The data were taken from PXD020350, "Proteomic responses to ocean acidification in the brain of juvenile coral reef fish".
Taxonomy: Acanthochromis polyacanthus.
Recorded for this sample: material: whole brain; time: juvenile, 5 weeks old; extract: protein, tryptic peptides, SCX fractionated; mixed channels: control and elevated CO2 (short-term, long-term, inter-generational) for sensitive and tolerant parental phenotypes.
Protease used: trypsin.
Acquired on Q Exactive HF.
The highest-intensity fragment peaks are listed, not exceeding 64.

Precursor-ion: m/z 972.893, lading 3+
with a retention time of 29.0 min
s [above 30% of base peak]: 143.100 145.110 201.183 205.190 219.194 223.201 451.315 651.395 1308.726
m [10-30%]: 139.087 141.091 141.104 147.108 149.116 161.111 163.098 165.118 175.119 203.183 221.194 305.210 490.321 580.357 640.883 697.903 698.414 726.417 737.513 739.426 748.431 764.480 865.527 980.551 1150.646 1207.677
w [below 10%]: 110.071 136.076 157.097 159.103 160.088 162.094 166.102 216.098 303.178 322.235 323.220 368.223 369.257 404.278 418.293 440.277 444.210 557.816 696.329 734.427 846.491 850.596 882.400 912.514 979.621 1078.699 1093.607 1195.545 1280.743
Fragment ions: 451.315 y1, 580.357 y2, 651.395 y3, 764.480 y4, 865.527 y5, 980.551 y6, 1150.646 y8, 1207.677 y9, 1308.726 y10, 737.513 b1, 369.257 b1²⁺, 850.596 b2, 979.621 b3, 490.321 b3²⁺, 1078.699 b4, 1280.743 b6, 640.883 b6²⁺, 697.903 b7²⁺, 748.431 b8²⁺, 912.514 b12²⁺, 739.426 b8-H2O²⁺, 846.491 b10-H2O²⁺, 216.098 internal TGG, 444.210 internal DNTI, 305.210 intact tag
Assignment: (+304.21)-K(+304.21)LEVSDNTITGGLDTLAEK(+304.21)
Estimated confidence: very high, 99%
PTMs: an iTRAQ 8-plex tag on the N-terminus, an iTRAQ 8-plex tag on K1 and an iTRAQ 8-plex tag on K19 | Calculated monoisotopic mass: 2915.6583 Da | Source protein: Acidic leucine-rich nuclear phosphoprotein 32 family member (A0A3Q1FRW6) | Position in protein: 68-86 | Species: Acanthochromis polyacanthus | Neutral mass: 2915.657 Da